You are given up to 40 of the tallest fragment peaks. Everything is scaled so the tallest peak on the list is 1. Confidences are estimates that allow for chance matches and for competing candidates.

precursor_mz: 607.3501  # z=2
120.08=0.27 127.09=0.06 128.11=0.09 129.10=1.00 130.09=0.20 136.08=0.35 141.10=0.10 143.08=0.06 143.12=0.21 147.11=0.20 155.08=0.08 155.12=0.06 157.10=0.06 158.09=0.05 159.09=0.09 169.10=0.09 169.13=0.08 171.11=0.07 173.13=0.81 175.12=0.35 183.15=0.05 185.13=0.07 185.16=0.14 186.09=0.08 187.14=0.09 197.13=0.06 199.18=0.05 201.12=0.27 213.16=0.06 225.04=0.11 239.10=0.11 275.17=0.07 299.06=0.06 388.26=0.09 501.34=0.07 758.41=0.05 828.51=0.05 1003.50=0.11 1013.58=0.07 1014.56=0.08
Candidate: TVANAQQLLGAK, 99%
Chemical formula: C52H92N16O17
Monoisotopic mass: 1212.6826 Da
Observed mass: 1212.686 Da
Termini: one end was not made by the enzyme
Residues the ladder does not order: T1-V2, A3-Q7, G10-A11
Peak assignments:
120.08=0.27[none] 127.09=0.06[none] 128.11=0.09[none] 129.10=1.00[y1-H2O] 130.09=0.20[y1-NH3] 136.08=0.35[none] 141.10=0.10[none] 143.08=0.06[none] 143.12=0.21[none] 147.11=0.20[y1] 155.08=0.08[none] 155.12=0.06[none] 157.10=0.06[none] 158.09=0.05[none] 159.09=0.09[none] 169.10=0.09[none] 169.13=0.08[none] 171.11=0.07[none] 173.13=0.81[a2] 175.12=0.35[none] 183.15=0.05[none] 185.13=0.07[none] 185.16=0.14[none] 186.09=0.08[none] 187.14=0.09[none] 197.13=0.06[none] 199.18=0.05[none] 201.12=0.27[b2] 213.16=0.06[none] 225.04=0.11[none] 239.10=0.11[none] 275.17=0.07[y3] 299.06=0.06[none] 388.26=0.09[y4] 501.34=0.07[y5] 758.41=0.05[none] 828.51=0.05[none] 1003.50=0.11[none] 1013.58=0.07[y10] 1014.56=0.08[none]

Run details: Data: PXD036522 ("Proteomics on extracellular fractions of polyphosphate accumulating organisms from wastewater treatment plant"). For digestion, trypsin was used. Acquired on Q Exactive with HCD.